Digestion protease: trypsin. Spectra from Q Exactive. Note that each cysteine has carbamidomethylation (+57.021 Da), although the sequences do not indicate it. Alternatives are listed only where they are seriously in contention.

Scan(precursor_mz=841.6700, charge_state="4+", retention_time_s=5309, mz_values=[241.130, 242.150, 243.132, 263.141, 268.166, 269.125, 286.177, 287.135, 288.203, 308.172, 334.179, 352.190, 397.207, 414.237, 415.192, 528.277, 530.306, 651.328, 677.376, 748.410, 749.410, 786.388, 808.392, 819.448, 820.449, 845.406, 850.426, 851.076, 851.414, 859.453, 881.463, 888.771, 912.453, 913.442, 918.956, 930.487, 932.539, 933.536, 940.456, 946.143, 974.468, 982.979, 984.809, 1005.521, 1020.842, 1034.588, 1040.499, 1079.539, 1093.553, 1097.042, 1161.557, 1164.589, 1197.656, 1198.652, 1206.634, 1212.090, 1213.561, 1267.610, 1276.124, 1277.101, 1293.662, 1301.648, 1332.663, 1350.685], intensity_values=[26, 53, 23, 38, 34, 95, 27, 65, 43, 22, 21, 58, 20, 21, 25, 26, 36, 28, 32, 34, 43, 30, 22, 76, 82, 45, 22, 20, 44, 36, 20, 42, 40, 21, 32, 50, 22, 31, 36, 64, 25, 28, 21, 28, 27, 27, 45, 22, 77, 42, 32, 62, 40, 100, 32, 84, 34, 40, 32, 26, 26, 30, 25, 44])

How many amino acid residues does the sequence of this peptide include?
It contains 31 residues.

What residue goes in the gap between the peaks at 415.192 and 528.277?
Subtraction gives 113.085, which matches the residue mass of leucine or isoleucine (L/I) (113.084).

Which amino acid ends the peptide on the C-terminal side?
Arginine (R)

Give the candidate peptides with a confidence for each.
GASAQLTALQTELDQHQAQAHAYAAELEELR 0.99

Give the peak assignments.
242.15: internal-QL, 243.13: internal-EL, 268.17: internal-LTA-H2O, 269.13: b(4)-H2O, 286.18: internal-LTA, 287.14: b(4), 288.20: y(2), 414.24: internal-AQLT, 415.19: b(5), 528.28: b(6), 651.33: y(11)++, 786.39: y(14)++, 808.39: y(21)+++, 850.43: y(15)++, 851.08: y(22)+++, 851.41: y(22)+++ iso1, 859.45: y(7), 888.77: y(23)+++, 912.45: y(24)+++, 918.96: y(16)++, 930.49: y(8), 946.14: y(25)+++, 974.47: y(17)-NH3++, 982.98: y(17)++, 1040.50: y(18)++, 1093.55: y(9), 1097.04: y(19)++, 1161.56: y(20)++, 1164.59: y(10), 1212.09: y(21)++, 1267.61: y(22)-NH3++, 1276.12: y(22)++, 1301.65: y(11), 1332.66: y(23)++
Further peaks fit a co-eluting peptide: ALFGSGDTIAAFGLNAR (2+, m/z 840.94): 530.31: y(5), 677.38: y(6), 748.41: y(7), 819.45: y(8)